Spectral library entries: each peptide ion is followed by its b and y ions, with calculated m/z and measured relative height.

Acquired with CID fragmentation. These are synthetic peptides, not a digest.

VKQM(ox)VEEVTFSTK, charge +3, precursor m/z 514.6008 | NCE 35
{147.113, 1.53} "y(1)"
{168.100, 0.76} "y(3)++"
{228.171, 6.16} "b(2)"
{241.634, 2.95} "y(4)++"
{248.160, 6.68} "y(2)"
{252.136, 2.52} "b(4)++"
{292.158, 9.03} "y(5)++"
{301.670, 21.01} "b(5)++"
{335.193, 16.04} "y(3)"
{341.692, 14.62} "y(6)++"
{356.229, 2.50} "b(3)"
{366.191, 38.89} "b(6)++"
{406.213, 4.52} "y(7)++"
{430.713, 32.45} "b(7)++"
{470.735, 16.32} "y(8)++"
{480.247, 66.70} "b(8)++"
{482.261, 56.88} "y(4)"
{503.265, 34.45} "b(4)"
{520.269, 1.44} "y(9)++"
{530.771, 27.05} "b(9)++"
{583.309, 100.00} "y(5)"
{593.787, 7.74} "y(10)++"
{602.333, 18.69} "b(5)"
{604.305, 11.78} "b(10)++"
{647.821, 4.82} "b(11)++"
{657.816, 24.12} "y(11)++"
{682.377, 33.15} "y(6)"
{698.345, 11.39} "b(12)++"
{721.863, 17.60} "y(12)++"
{731.376, 13.98} "b(6)"
{811.420, 48.83} "y(7)"
{860.418, 23.23} "b(7)"
{940.462, 8.00} "y(8)"
{959.487, 4.55} "b(8)"
{1039.531, 0.74} "y(9)"
{1060.534, 0.78} "b(9)"

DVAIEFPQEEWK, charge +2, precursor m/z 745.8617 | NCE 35
{215.103, 3.51} "b(2)"
{286.140, 26.05} "b(3)"
{333.192, 6.39} "y(2)"
{399.224, 29.54} "b(4)"
{462.235, 3.42} "y(3)"
{482.232, 2.49} "y(7)++"
{528.266, 50.44} "b(5)"
{546.753, 4.32} "y(8)++"
{591.277, 8.07} "y(4)"
{603.295, 21.92} "y(9)++"
{638.814, 51.66} "y(10)++"
{675.335, 59.18} "b(6)"
{688.348, 6.30} "y(11)++"
{719.336, 14.93} "y(5)"
{772.388, 3.17} "b(7)"
{816.389, 68.12} "y(6)"
{900.446, 5.05} "b(8)"
{963.457, 100.00} "y(7)"
{1029.489, 4.87} "b(9)"
{1092.500, 66.80} "y(8)"
{1158.531, 11.45} "b(10)"
{1205.584, 16.28} "y(9)"
{1276.621, 6.18} "y(10)"
{1344.611, 21.89} "b(11)"
{1375.689, 0.47} "y(11)"

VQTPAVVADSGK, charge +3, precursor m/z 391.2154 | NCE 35
{146.087, 0.06} "y(3)++"
{147.113, 1.35} "y(1)"
{203.600, 0.39} "y(4)++"
{204.134, 0.71} "y(2)"
{228.134, 0.43} "b(2)"
{239.119, 9.08} "y(5)++"
{288.653, 100.00} "y(6)++"
{291.166, 4.03} "y(3)"
{329.182, 0.81} "b(3)"
{338.187, 12.74} "y(7)++"
{373.706, 8.97} "y(8)++"
{406.193, 27.91} "y(4)"
{422.232, 0.32} "y(9)++"
{426.235, 1.66} "b(4)"
{472.756, 1.90} "y(10)++"
{477.230, 79.98} "y(5)"
{497.272, 10.69} "b(5)"
{536.785, 1.52} "y(11)++"
{576.299, 47.90} "y(6)"
{596.340, 10.56} "b(6)"
{675.367, 1.16} "y(7)"
{695.409, 1.22} "b(7)"
{746.404, 0.12} "y(8)"
{766.446, 0.06} "b(8)"

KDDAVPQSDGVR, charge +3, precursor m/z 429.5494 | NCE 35
{166.108, 0.03} "y(3)++"
{175.119, 0.44} "y(1)"
{180.082, 0.03} "b(3)++"
{223.622, 0.10} "y(4)++"
{244.129, 1.72} "b(2)"
{265.134, 1.40} "b(5)++"
{267.138, 2.01} "y(5)++"
{274.187, 0.27} "y(2)"
{313.661, 2.05} "b(6)++"
{331.167, 3.21} "y(6)++"
{331.209, 3.21} "y(3)"
{359.156, 0.36} "b(3)"
{377.690, 11.19} "b(7)++"
{379.693, 100.00} "y(7)++"
{421.206, 4.15} "b(8)++"
{429.227, 0.01} "y(8)++"
{430.193, 0.68} "b(4)"
{446.236, 5.15} "y(4)"
{464.746, 0.07} "y(9)++"
{478.720, 1.53} "b(9)++"
{507.230, 0.32} "b(10)++"
{522.259, 0.05} "y(10)++"
{529.262, 67.09} "b(5)"
{533.268, 15.62} "y(5)"
{556.765, 0.39} "b(11)++"
{626.314, 0.77} "b(6)"
{661.326, 1.65} "y(6)"
{754.373, 1.41} "b(7)"
{758.379, 2.47} "y(7)"
{841.405, 0.09} "b(8)"
{956.432, 0.01} "b(9)"
{1013.453, 0.02} "b(10)"

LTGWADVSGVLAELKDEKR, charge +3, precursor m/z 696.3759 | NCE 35
{215.139, 2.08} "b(2)"
{216.632, 0.08} "y(3)++"
{272.160, 0.22} "b(3)"
{274.145, 0.03} "y(4)++"
{303.214, 1.66} "y(2)"
{338.193, 0.10} "y(5)++"
{394.735, 0.32} "y(6)++"
{432.257, 0.76} "y(3)"
{458.240, 3.01} "b(4)"
{459.256, 0.96} "y(7)++"
{494.775, 0.45} "y(8)++"
{529.277, 2.01} "b(5)"
{547.283, 0.86} "y(4)"
{551.317, 0.52} "y(9)++"
{600.851, 0.99} "y(10)++"
{629.362, 4.59} "y(11)++"
{644.304, 0.80} "b(6)"
{672.878, 9.63} "y(12)++"
{675.378, 2.09} "y(5)"
{722.412, 6.84} "y(13)++"
{743.372, 0.78} "b(7)"
{770.922, 0.51} "b(15)++"
{779.925, 24.23} "y(14)++"
{788.462, 0.33} "y(6)"
{815.444, 56.93} "y(15)++"
{828.436, 0.66} "b(16)++"
{830.404, 0.49} "b(8)"
{887.426, 0.14} "b(9)"
{892.957, 0.90} "b(17)++"
{908.484, 11.96} "y(16)++"
{917.505, 0.32} "y(7)"
{936.994, 100.00} "y(17)++"
{957.004, 0.85} "b(18)++"
{986.494, 0.17} "b(10)"
{987.518, 12.23} "y(18)++"
{988.542, 3.45} "y(8)"
{1099.578, 0.17} "b(11)"
{1101.626, 0.26} "y(9)"
{1170.615, 0.11} "b(12)"
{1200.695, 0.04} "y(10)"
{1257.716, 0.06} "y(11)"
{1299.658, 0.11} "b(13)"
{1344.748, 0.12} "y(12)"
{1412.742, 0.06} "b(14)"
{1443.817, 0.06} "y(13)"
{1784.906, 0.02} "b(17)"

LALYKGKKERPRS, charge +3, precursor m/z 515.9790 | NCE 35
{185.128, 6.45} "b(2)"
{258.156, 3.30} "y(4)++"
{298.213, 7.37} "b(3)"
{322.677, 1.04} "y(5)++"
{359.204, 2.21} "y(3)"
{386.725, 3.03} "y(6)++"
{387.747, 1.54} "b(7)++"
{450.772, 3.57} "y(7)++"
{451.795, 1.65} "b(8)++"
{461.276, 2.00} "b(4)"
{479.283, 50.77} "y(8)++"
{543.331, 34.15} "y(9)++"
{589.371, 0.70} "b(5)"
{594.367, 1.87} "b(10)++"
{624.862, 60.28} "y(10)++"
{642.893, 0.42} "b(11)++"
{644.347, 0.50} "y(5)"
{646.392, 1.23} "b(6)"
{681.404, 100.00} "y(11)++"
{716.923, 25.45} "y(12)++"
{772.442, 0.27} "y(6)"
{774.487, 1.39} "b(7)"
{900.537, 0.12} "y(7)"
{902.582, 0.51} "b(8)"
{957.559, 0.13} "y(8)"
{1031.625, 0.65} "b(9)"

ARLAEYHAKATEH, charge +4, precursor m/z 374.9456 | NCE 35
{114.576, 0.05} "b(2)++"
{156.077, 7.94} "y(1)"
{171.118, 0.33} "b(3)++"
{193.587, 0.91} "y(3)++"
{206.637, 1.46} "b(4)++"
{228.146, 6.36} "b(2)"
{229.106, 3.81} "y(4)++"
{265.137, 12.23} "y(7)+++"
{271.158, 3.57} "b(5)++"
{281.149, 0.02} "b(7)+++"
{285.119, 1.68} "y(2)"
{293.153, 1.09} "y(5)++"
{304.828, 0.40} "b(8)+++"
{319.491, 100.00} "y(8)+++"
{328.672, 15.88} "y(6)++"
{341.230, 16.49} "b(3)"
{347.526, 0.45} "b(9)+++"
{352.690, 1.46} "b(6)++"
{386.167, 6.63} "y(3)"
{386.184, 6.63} "y(10)+++"
{397.201, 27.20} "y(7)++"
{404.888, 0.49} "b(11)+++"
{412.267, 20.19} "b(4)"
{421.219, 6.25} "b(7)++"
{423.879, 1.79} "y(11)+++"
{447.902, 3.46} "b(12)+++"
{457.204, 10.01} "y(4)"
{475.913, 4.53} "y(12)+++"
{478.733, 23.90} "y(8)++"
{520.785, 8.41} "b(9)++"
{541.309, 40.55} "b(5)"
{543.254, 16.10} "y(9)++"
{556.304, 0.46} "b(10)++"
{578.773, 3.27} "y(10)++"
{585.299, 2.52} "y(5)"
{606.828, 0.22} "b(11)++"
{635.315, 0.26} "y(11)++"
{656.336, 5.04} "y(6)"
{704.373, 4.46} "b(6)"
{793.395, 0.27} "y(7)"
{841.432, 0.35} "b(7)"
{912.469, 0.86} "b(8)"

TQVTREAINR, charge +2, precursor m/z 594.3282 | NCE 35
{175.119, 12.19} "y(1)"
{230.114, 34.99} "b(2)"
{289.162, 6.21} "y(2)"
{329.182, 13.51} "b(3)"
{358.190, 2.23} "b(6)++"
{379.717, 8.33} "y(6)++"
{402.246, 11.96} "y(3)"
{430.230, 38.62} "b(4)"
{430.241, 38.62} "y(7)++"
{450.251, 5.12} "b(8)++"
{473.283, 56.84} "y(4)"
{479.775, 24.30} "y(8)++"
{507.272, 5.69} "b(9)++"
{543.804, 14.32} "y(9)++"
{586.331, 100.00} "b(5)"
{602.326, 22.66} "y(5)"
{715.373, 29.05} "b(6)"
{758.427, 13.18} "y(6)"
{786.410, 22.51} "b(7)"
{859.474, 7.28} "y(7)"
{899.495, 42.80} "b(8)"
{958.543, 1.84} "y(8)"
{1013.537, 62.26} "b(9)"

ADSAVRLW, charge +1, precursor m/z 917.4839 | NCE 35
{274.103, 0.12} "b(3)"
{318.181, 0.20} "y(2)"
{345.140, 0.39} "b(4)"
{444.209, 0.75} "b(5)"
{474.282, 0.73} "y(3)"
{573.351, 0.38} "y(4)"
{600.310, 7.60} "b(6)"
{644.388, 0.88} "y(5)"
{713.394, 6.76} "b(7)"
{731.420, 100.00} "y(6)"
{846.447, 0.32} "y(7)"

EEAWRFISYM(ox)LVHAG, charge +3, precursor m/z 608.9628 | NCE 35
{192.106, 0.14} "y(4)++"
{259.092, 3.89} "b(2)"
{284.135, 40.58} "y(3)"
{322.165, 5.27} "y(6)++"
{330.130, 2.55} "b(3)"
{336.659, 0.77} "b(5)++"
{383.204, 22.72} "y(4)"
{403.697, 23.30} "y(7)++"
{410.193, 1.69} "b(6)++"
{447.213, 39.23} "y(8)++"
{466.735, 7.23} "b(7)++"
{496.288, 29.88} "y(5)"
{503.755, 4.11} "y(9)++"
{510.251, 4.33} "b(8)++"
{577.289, 8.50} "y(10)++"
{643.323, 33.79} "y(6)"
{655.340, 50.78} "y(11)++"
{665.300, 3.34} "b(10)++"
{672.310, 2.19} "b(5)"
{721.842, 6.01} "b(11)++"
{748.379, 29.03} "y(12)++"
{771.376, 12.11} "b(12)++"
{783.898, 41.80} "y(13)++"
{806.387, 27.47} "y(7)"
{819.378, 3.55} "b(6)"
{839.906, 2.84} "b(13)++"
{848.419, 2.68} "y(14)++"
{875.424, 4.35} "b(14)++"
{893.419, 100.00} "y(8)"
{932.462, 2.65} "b(7)"
{1006.503, 3.16} "y(9)"
{1019.495, 1.06} "b(8)"
{1153.571, 0.40} "y(10)"
{1182.558, 0.13} "b(9)"

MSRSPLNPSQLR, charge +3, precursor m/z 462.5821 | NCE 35
{144.605, 0.34} "y(2)++"
{175.119, 8.73} "y(1)"
{188.094, 0.24} "b(3)++"
{208.634, 0.39} "y(3)++"
{219.080, 2.10} "b(2)"
{231.610, 0.88} "b(4)++"
{252.150, 0.75} "y(4)++"
{280.136, 4.49} "b(5)++"
{288.203, 9.02} "y(2)"
{300.677, 73.29} "y(5)++"
{336.679, 15.06} "b(6)++"
{357.698, 23.44} "y(6)++"
{375.181, 4.79} "b(3)"
{393.700, 48.95} "b(7)++"
{416.262, 18.53} "y(3)"
{442.226, 7.28} "b(8)++"
{462.213, 0.18} "b(4)"
{485.742, 14.69} "b(9)++"
{503.294, 11.95} "y(4)"
{506.283, 4.87} "y(9)++"
{549.772, 1.89} "b(10)++"
{559.266, 3.17} "b(5)"
{584.333, 17.93} "y(10)++"
{600.346, 100.00} "y(5)"
{606.314, 3.54} "b(11)++"
{627.849, 38.01} "y(11)++"
{672.350, 21.92} "b(6)"
{714.389, 12.70} "y(6)"
{786.393, 26.15} "b(7)"
{827.473, 0.76} "y(7)"
{883.445, 0.08} "b(8)"
{924.526, 0.58} "y(8)"
{970.477, 1.27} "b(9)"
{1011.558, 0.15} "y(9)"